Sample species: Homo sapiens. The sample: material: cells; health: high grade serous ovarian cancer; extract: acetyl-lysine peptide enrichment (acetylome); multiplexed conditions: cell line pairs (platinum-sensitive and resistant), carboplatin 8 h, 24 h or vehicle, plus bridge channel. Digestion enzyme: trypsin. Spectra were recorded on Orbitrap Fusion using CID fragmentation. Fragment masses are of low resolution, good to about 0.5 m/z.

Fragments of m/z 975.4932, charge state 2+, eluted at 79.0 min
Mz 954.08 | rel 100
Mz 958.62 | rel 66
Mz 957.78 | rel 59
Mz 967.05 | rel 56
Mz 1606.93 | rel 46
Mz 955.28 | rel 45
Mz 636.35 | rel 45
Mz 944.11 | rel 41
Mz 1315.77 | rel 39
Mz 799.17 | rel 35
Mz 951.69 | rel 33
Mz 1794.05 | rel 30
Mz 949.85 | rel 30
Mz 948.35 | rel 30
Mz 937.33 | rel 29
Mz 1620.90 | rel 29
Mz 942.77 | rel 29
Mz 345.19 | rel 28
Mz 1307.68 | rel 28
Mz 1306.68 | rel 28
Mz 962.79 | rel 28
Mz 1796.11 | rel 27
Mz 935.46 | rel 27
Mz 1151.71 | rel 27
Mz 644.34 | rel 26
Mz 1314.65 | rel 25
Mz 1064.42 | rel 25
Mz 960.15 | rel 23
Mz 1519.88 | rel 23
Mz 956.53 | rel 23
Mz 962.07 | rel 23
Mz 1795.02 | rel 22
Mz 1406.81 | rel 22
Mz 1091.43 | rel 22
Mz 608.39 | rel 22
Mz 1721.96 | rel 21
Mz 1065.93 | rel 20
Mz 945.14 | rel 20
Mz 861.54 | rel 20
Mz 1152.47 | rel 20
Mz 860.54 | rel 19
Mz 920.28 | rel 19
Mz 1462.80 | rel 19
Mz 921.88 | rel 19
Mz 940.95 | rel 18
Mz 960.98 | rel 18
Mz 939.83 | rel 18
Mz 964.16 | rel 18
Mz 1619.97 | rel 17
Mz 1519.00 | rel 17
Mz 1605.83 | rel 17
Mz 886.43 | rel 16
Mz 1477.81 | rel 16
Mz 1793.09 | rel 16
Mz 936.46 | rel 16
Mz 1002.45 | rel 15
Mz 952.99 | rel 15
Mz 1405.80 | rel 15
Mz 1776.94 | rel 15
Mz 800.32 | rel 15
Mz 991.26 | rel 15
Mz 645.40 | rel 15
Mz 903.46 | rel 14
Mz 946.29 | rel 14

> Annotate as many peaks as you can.
345.19 y2 | 644.34 y5 | 860.54 y7 | 1064.42 y9 | 1314.65 y11 | 636.35 b4 | 886.43 b6 | 1306.68 b10 | 1405.80 b11 | 1605.83 b13 | 608.39 a4 | 645.40 y5 13C | 1307.68 b10 13C

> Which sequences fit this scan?
[+229.1629]-TTGFYSGFSEVAEK[+42.0106]R (prob. 99%)